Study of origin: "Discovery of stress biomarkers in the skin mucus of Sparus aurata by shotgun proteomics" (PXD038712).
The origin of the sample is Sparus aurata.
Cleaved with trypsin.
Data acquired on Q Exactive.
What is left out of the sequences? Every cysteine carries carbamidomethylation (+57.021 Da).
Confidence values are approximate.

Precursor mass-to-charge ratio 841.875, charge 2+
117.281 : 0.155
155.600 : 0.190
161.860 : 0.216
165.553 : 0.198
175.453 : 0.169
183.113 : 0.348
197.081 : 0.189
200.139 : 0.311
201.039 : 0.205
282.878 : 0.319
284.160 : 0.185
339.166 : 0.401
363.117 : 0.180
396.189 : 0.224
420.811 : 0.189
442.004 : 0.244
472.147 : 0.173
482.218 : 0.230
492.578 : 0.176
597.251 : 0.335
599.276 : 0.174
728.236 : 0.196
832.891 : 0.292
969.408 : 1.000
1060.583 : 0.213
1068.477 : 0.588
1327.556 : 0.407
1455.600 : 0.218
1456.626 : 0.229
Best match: QVQGSDVGSIDDFCR
Probability correct: 0.90
Elemental formula: C68H107N21O27S
Share of listed intensity explained: 40%
Cleavages seen: 4 of 14
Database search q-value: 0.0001
Source protein: Vacuolar protein sorting-associated protein 28 homolog (VPS28, A0A671UEM2)
Residues: 84-98
Species: Sparus aurata
Observed mass: 1681.735 Da
Peak identities: 482.218 = y(3), 969.408 = y(8), 1068.477 = y(9), 1327.556 = y(12), 339.166 = b(3)-17, 396.189 = b(4)-17, 200.139 = a(2)